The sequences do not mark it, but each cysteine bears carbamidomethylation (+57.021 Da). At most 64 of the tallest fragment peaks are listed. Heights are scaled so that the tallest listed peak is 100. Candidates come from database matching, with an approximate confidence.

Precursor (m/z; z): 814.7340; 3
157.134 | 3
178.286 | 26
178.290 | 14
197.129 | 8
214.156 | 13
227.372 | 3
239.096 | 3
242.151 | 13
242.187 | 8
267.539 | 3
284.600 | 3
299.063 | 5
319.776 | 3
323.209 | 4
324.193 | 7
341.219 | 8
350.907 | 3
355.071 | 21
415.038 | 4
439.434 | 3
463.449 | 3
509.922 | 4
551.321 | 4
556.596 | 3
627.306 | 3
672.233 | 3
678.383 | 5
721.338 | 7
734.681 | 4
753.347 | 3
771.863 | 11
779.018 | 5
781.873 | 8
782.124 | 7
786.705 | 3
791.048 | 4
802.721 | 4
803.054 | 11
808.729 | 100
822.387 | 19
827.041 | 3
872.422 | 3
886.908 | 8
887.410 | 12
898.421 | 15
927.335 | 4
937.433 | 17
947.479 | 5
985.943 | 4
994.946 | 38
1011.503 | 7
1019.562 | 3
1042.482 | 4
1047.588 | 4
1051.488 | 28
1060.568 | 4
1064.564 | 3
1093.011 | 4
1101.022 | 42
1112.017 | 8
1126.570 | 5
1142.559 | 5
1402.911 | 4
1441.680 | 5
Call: QIVLDTETTGMNQIGAHYEGHK (confident, 99%)
Formula: C104H164N30O36S
Monoisotopic mass: 2441.1645 Da
Precursor mass error: +6.4 ppm
Bonds covered: 11 of 21
Species: Escherichia coli
Neutral mass: 2441.180 Da
Order not shown by the fragments: Q1-I2, G10-M11, N12-Q13, G15-K22
Peak annotations: y8 898.421, y9 1011.503, y11^2 627.306, y13 1441.680, y13^2 721.338, y14^2 771.863, y15^2 822.387, y16^2 886.908, y17^2 937.433, y18^2 994.946, y20^2 1101.022, b2 242.151, b3 341.219, y18-18^2 985.943, b3-18 323.209, b3-17 324.193, b5-18 551.321, a2 214.156, parent-18^3 808.729, y16^2 isotope 887.410

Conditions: Material from Escherichia coli was analysed. Recorded for this sample: fraction: peptide SEC fraction 8. Peptides were produced with trypsin as the protease. Spectra from Orbitrap Fusion Lumos, fragmentation method HCD.